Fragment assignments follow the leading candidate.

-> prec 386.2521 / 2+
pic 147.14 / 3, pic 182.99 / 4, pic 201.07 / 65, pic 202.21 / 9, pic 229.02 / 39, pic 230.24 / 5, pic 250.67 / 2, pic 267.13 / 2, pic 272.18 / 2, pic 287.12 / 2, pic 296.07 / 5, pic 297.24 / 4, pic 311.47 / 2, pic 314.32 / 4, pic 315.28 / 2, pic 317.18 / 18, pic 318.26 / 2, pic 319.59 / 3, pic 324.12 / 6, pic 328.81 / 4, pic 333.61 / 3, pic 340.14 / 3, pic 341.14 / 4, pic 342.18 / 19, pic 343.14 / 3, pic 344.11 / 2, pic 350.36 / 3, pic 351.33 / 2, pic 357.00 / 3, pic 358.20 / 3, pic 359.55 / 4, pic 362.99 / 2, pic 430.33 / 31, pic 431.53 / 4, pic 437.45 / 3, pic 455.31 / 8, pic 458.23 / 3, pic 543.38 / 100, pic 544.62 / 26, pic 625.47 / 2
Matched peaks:
y1 +K 147.14
y3 +GL 317.18
y4 +L 430.33
y5 +L 543.38
y6²⁺ +L 328.81
b2 +DL 229.02
b3 +L 342.18
b4 +L 455.31
b3-H2O 324.12
a2 201.07
a3 314.32
Match: DLLLGLK (firm)
Molecular formula: C36H66N8O10 | Backbone bonds with an ion: 5 of 6 | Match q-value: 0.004 | Residues whose order the peaks leave open: G5-L6

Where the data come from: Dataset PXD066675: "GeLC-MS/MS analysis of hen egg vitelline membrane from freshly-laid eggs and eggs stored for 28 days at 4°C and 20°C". The sample was prepared from Gallus gallus. The study asks how the proteome of the hen egg vitelline membrane changes during 28 days of egg storage at 4 °C and at 20 °C. Membranes from freshly laid eggs and from stored eggs were pooled (six pools of four eggs per condition) and analysed by label-free GeLC-MS/MS in technical triplicate. Experimental condition: strain: Lohmann Tradition laying hens; material: egg vitelline membrane; time: 0 days (freshly laid); treatment: none (freshly laid). Digestion protease: trypsin. Spectrometer: LTQ Orbitrap Velos. Fragment tolerance: 0.5 m/z.